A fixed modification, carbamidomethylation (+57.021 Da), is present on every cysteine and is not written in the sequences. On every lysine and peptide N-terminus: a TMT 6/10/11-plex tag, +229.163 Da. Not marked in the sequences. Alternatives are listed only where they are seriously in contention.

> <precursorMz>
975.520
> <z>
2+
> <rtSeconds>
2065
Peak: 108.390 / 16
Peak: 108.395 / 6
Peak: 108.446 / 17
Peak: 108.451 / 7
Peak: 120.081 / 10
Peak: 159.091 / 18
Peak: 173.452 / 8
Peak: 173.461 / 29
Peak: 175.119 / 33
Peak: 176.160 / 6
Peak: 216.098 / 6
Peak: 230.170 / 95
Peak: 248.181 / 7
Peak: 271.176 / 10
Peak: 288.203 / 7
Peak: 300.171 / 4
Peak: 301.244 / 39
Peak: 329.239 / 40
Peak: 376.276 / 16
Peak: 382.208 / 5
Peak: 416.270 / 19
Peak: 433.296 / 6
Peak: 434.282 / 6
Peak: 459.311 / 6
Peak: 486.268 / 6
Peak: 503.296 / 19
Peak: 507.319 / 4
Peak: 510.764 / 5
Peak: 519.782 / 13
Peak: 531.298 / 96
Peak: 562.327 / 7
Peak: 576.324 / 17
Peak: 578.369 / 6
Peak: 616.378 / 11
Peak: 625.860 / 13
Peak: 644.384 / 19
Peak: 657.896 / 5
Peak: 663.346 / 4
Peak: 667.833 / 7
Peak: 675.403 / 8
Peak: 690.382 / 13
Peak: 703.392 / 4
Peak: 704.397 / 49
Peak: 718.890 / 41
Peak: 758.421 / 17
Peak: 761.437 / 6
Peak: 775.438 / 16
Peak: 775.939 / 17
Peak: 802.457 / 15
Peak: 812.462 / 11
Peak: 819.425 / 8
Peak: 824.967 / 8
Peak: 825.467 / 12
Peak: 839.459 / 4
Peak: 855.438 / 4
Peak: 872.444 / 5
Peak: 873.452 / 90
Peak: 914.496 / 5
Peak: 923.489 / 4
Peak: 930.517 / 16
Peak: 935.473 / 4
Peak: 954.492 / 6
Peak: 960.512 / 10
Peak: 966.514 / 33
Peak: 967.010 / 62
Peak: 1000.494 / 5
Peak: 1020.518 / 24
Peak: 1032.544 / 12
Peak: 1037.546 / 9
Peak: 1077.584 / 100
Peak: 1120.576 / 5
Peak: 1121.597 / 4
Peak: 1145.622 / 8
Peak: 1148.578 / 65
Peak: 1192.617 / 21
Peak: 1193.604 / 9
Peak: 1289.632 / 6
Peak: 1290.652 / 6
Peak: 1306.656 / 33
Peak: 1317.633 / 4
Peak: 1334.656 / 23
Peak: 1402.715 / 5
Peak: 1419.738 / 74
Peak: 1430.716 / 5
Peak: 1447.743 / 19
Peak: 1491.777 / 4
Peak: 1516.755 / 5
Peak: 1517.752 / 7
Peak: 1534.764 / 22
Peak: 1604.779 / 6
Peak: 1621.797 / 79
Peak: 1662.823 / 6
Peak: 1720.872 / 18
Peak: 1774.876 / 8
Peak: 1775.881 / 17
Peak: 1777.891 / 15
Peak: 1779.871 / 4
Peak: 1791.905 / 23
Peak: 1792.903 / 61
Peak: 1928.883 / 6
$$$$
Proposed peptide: VSDLNDFQWISQLR
P(correct): 0.99
Monoisotopic mass: 1949.0210 Da; Bonds covered: 13 of 13; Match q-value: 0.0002; From protein: Dynein axonemal heavy chain 3 (DNAH3, Q8TD57); Location: 1359-1372; Observed mass: 1949.025 Da
Labelled peaks: 120.081 imm. F | 159.091 imm. W | 175.119 y1 | 216.098 internal-SQ | 230.170 tag ion | 271.176 y2-NH3 | 288.203 y2 | 300.171 internal-WI | 301.244 a1 | 329.239 b1 | 416.270 b2 | 486.268 y4-NH3 | 503.296 y4 | 531.298 b3 | 616.378 y5 | 644.384 b4 | 758.421 b5 | 802.457 y6 | 855.438 b6-H2O | 873.452 b6 | 930.517 y7 | 966.514 parent-H2O^2 | 967.010 parent-NH3^2 | 1020.518 b7 | 1077.584 y8 | 1120.576 a8 | 1148.578 b8 | 1192.617 y9 | 1289.632 y10-NH3 | 1306.656 y10 | 1317.633 b9-NH3 | 1334.656 b9 | 1402.715 y11-NH3 | 1419.738 y11 | 1430.716 b10-NH3 | 1447.743 b10 | 1516.755 b11-H2O | 1517.752 b11-NH3 | 1534.764 b11 | 1604.779 y13-NH3 | 1621.797 y13 | 1662.823 b12

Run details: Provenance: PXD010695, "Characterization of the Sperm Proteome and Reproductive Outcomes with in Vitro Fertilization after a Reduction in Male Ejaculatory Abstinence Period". The sample was taken from Homo sapiens. Recorded for this sample: material: sperm from semen; clinical group: normal. Proteins were digested with trypsin. MS2 spectra: HCD, acquired on Orbitrap Fusion.